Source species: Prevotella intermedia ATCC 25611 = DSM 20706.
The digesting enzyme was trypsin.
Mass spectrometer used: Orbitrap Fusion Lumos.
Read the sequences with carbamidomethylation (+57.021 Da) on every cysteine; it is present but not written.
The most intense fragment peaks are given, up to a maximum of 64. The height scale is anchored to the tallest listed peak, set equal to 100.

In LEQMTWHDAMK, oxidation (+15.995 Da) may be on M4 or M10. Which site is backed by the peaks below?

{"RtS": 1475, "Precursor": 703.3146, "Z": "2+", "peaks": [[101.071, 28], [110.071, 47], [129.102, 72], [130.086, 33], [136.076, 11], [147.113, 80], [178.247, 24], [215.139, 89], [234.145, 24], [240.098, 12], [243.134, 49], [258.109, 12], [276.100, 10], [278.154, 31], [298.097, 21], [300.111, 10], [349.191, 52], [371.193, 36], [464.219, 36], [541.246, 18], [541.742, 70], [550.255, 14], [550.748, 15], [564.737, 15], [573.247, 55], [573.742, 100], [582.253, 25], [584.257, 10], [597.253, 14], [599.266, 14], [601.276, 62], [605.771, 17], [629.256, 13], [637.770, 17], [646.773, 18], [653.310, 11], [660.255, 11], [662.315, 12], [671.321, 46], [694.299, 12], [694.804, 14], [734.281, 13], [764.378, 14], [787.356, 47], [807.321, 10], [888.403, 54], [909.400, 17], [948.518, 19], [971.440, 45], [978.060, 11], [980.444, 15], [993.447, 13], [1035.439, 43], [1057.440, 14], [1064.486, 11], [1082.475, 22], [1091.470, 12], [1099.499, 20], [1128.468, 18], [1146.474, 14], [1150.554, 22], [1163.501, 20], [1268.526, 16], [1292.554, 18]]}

Judged by y3 at 349.191, y5 at 601.276 and y7 at 888.403, the fit is to M4 and not to M10. With the modification at M4, the peptide reads LEQM[Oxidation]TWHDAMK.

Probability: 99%
Fragment matches: 147.113 [y1] | 278.154 [y2] | 349.191 [y3] | 464.219 [y4] | 601.276 [y5] | 787.356 [y6] | 888.403 [y7] | 1035.439 [y8] | 1163.501 [y9] | 582.253 [y9++] | 646.773 [y10++] | 243.134 [b2] | 371.193 [b3] | 1057.440 [b8] | 1128.468 [b9] | 564.737 [b9++] | 129.102 [y1-H2O] | 130.086 [y1-NH3] | 971.440 [y8-CH4SO] | 1099.499 [y9-CH4SO] | 1146.474 [y9-NH3] | 550.255 [y9-CH4SO++] | 573.247 [y9-H2O++] | 573.742 [y9-NH3++] | 637.770 [y10-H2O++] | 993.447 [b8-CH4SO] | 1064.486 [b9-CH4SO] | 215.139 [a2] | 671.321 [precursor-CH4SO++] | 694.804 [precursor-NH3++] | 240.098 [int. EQ-H2O] | 258.109 [int. EQ] | 276.100 [int. QM[Oxidation]] | 101.071 [Q immonium] | 110.071 [H immonium]
Probable second peptide in the scan: HCQAYFSYDSK, charge 2, m/z 703.30; its peaks: 234.145 [y2] | 298.097 [b2] | 599.266 [y5] | 660.255 [b5] | 807.321 [b6] | 909.400 [y7] | 1268.526 [y10]